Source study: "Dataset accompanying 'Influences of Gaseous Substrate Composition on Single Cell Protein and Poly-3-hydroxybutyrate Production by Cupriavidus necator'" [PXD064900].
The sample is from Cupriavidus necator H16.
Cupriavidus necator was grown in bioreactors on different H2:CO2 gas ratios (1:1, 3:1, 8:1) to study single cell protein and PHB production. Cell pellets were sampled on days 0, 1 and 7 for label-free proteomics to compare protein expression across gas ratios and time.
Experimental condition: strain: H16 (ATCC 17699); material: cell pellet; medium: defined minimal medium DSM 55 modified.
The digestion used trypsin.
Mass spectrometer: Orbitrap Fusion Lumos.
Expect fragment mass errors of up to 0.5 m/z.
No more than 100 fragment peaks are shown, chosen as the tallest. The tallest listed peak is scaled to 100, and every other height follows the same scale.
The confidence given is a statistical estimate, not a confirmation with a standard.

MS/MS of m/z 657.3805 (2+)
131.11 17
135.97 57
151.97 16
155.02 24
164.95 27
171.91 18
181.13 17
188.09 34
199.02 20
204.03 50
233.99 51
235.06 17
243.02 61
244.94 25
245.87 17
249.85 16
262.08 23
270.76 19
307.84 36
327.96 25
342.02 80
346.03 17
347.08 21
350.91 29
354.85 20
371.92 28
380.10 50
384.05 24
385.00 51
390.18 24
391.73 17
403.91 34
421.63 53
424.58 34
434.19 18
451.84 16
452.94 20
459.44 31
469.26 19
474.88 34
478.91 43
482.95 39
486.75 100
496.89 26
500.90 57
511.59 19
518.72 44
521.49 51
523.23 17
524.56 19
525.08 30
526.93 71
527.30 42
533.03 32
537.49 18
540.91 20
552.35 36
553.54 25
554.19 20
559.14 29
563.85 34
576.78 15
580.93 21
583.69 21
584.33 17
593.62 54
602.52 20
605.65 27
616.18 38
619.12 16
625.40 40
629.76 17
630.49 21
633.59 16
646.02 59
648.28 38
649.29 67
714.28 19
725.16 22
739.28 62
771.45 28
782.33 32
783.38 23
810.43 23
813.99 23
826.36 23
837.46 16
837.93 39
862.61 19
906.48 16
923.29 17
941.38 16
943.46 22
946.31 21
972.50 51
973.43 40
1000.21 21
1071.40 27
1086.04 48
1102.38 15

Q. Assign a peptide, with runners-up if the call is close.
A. NGAVAAQKVGALSK [probable, 95%]

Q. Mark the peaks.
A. [(486.75, "y10++"), (342.02, "b4+"), (243.02, "b3+"), (972.50, "y10+"), (233.99, "y2+"), (973.43, "y10+ isotope"), (648.28, "precursor-H2O++"), (1071.40, "y11+"), (155.02, "b2-NH3+"), (347.08, "y3+"), (171.91, "b2+")]

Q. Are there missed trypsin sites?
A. Yes: after K8 (1 in all).

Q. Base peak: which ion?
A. Peak at m/z 486.75, assigned y10++: the last 10 residues (AAQKVGALSK), charge 2+.